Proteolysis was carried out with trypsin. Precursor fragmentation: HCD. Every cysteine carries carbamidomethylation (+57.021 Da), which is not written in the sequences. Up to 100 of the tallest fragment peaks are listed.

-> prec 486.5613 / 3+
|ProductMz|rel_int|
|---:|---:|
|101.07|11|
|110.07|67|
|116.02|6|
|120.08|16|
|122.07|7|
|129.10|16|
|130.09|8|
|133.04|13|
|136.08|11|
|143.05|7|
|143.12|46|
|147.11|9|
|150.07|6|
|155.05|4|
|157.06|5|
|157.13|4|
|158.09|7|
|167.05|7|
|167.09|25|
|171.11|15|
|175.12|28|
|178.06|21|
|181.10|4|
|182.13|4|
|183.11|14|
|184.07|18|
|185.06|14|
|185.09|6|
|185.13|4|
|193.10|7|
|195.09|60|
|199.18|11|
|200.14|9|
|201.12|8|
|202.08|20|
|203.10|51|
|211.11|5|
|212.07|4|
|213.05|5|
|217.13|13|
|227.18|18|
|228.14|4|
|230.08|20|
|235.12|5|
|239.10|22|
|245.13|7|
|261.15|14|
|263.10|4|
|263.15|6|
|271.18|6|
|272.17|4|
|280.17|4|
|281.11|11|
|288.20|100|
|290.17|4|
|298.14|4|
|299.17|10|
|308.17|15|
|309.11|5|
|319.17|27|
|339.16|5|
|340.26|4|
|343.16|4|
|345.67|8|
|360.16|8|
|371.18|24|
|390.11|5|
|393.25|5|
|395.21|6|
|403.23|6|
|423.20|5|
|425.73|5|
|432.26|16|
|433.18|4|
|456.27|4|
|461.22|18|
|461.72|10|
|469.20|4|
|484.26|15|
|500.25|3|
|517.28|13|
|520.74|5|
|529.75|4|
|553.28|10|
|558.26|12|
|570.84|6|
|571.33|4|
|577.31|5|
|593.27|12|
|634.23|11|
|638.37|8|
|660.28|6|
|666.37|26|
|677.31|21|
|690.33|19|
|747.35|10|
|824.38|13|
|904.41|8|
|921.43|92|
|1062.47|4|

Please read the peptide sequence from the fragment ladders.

The precursor sits at m/z 486.5613 with charge 3+, so the neutral mass is 1456.662 Da.

The y ladder begins at 19.018 (water plus a proton) and is read from the C-terminus:
y1 175.12: +156.10 = R
y2 288.20: +113.08 = L/I
y3 403.23: +115.03 = a mass that would fit D
y4 517.28: +114.05 = N
y5 677.31: +160.03 = C(+57.02)
y6 824.38: +147.07 = F
y7 921.43: +97.05 = P
MH+ minus the last y ion: 536.24 = a gap that this step does not resolve

Here is the b series, read from the N-terminus and starting from a proton (1.007):
b2 230.08: +229.07 = a gap that may be D + N (this step gives no order)
b3 343.16: +113.08 = L/I

Joining the ladders at b 343.16 and y 921.43: 194.09 = a gap that may be G + H, or P + P (this step gives no order)

Reading, N- to C-terminus: <gap 229.07>L<gap 194.09>PFCN<gap 115.03>LR (unresolved stretches are given as masses). Each L may be isoleucine.

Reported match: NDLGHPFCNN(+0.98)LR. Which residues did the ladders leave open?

229.07 = ND (calculated 229.070)
194.09 = GH (calculated 194.080)
115.03 = N(+0.98) (calculated 115.027)
The whole peptide comes to 1456.652 Da, against 1456.662 measured.

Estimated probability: 99%
What each peak is:
- y1 +R, 175.12
- y2 +L, 288.20
- y3 +N(+0.98), 403.23
- y4 +N, 517.28
- y5 +C, 677.31
- y5++, 339.16
- y6 +F, 824.38
- y7 +P, 921.43
- y7++, 461.22
- y8++ +H, 529.75
- y9++ +G, 558.26
- b2 +ND, 230.08
- b3 +L, 343.16
- y1-NH3, 158.09
- y2-NH3, 271.18
- y4-NH3, 500.25
- y5-NH3, 660.28
- y7-NH3, 904.41
- b2-H2O, 212.07
- b2-NH3, 213.05
- a2, 202.08
- int LGH, 308.17
- int CNN(+0.98), 390.11
- int DLGH, 423.20
- int PFCNN(+0.98), 634.23
- H immonium, 110.07
- F immonium, 120.08
- C(cam) immonium, 133.04